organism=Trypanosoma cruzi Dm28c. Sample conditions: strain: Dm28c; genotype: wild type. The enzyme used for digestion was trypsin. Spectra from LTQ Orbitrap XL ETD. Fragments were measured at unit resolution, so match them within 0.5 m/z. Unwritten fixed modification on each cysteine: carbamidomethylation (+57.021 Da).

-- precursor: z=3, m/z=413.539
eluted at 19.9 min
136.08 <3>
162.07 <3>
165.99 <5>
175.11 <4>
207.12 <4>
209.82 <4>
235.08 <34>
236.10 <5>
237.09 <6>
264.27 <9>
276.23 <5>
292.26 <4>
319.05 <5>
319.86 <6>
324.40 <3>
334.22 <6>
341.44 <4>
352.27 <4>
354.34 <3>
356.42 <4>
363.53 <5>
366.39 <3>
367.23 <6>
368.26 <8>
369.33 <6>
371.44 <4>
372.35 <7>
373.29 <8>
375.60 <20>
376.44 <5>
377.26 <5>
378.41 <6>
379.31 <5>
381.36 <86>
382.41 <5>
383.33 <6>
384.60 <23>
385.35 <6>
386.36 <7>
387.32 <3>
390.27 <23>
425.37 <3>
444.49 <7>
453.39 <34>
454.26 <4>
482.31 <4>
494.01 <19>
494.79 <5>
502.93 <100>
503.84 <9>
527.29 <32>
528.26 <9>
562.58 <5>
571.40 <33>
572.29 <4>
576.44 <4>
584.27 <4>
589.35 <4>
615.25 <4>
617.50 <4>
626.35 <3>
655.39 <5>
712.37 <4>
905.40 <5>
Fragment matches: 175.11 (y1); 276.23 (y2); 390.27 (y3); 527.29 (y4); 264.27 (y4^2); 655.39 (y5); 905.40 (y7); 453.39 (y7^2); 502.93 (y8^2); 571.40 (y9^2); 381.36 (y9^3); 235.08 (b2); 334.22 (b3); 584.27 (b5); 712.37 (b6); 425.37 (b7^2); 482.31 (b8^2); 494.01 (y8-H2O^2); 207.12 (a2); 375.60 (y9-H2O^3 or y9-NH3^3); 136.08 (Imm-Y); 528.26 (y4 iso1)
Leading candidate: PHVSYQHNTR (confidence 99%)
PTMs: none
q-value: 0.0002
From protein: Uncharacterized protein (TCDM_04821, V5BFT5)
Residues: 2-11
Species: Trypanosoma cruzi